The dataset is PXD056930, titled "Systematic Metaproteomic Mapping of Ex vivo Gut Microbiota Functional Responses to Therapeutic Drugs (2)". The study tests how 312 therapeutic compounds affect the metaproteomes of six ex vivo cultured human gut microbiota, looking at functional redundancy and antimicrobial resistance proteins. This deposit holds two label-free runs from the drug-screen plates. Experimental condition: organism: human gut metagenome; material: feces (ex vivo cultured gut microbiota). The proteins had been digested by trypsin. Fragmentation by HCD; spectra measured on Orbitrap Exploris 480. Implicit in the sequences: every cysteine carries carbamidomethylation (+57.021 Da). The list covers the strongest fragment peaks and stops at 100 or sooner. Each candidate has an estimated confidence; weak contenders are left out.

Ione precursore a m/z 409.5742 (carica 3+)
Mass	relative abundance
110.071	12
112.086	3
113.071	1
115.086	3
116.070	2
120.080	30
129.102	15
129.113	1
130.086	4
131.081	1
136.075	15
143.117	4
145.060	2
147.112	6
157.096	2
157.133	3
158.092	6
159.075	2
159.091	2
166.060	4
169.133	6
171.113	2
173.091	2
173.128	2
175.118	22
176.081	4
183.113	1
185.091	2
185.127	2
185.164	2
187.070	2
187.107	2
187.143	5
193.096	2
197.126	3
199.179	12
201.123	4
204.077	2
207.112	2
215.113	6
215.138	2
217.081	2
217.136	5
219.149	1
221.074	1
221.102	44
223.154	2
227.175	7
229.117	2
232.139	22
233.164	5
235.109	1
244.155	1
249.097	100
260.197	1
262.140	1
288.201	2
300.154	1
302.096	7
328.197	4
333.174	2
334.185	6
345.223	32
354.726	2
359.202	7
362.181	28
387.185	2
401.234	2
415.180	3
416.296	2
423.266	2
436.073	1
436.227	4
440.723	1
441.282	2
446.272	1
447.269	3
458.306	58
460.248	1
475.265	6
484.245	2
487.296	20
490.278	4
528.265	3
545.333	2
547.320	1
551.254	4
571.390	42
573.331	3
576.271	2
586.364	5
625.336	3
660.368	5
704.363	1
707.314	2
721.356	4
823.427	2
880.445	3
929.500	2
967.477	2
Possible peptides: {"LLADDIVPSRK": "45%", "LLADDLVPSRK": "45%"}
The I/L forms fit the peaks equally well.
Marked peaks for the first candidate: 112.086 imm. R-NH3 | 129.102 y(1)-H2O | 129.113 imm. R | 130.086 y(1)-NH3 | 147.112 y(1) | 199.179 a(2) | 227.175 b(2) | 244.155 y(4)++ | 334.185 y(9)+++ | 487.296 y(4) | 528.265 b(5) | 586.364 y(5) | 929.500 y(8)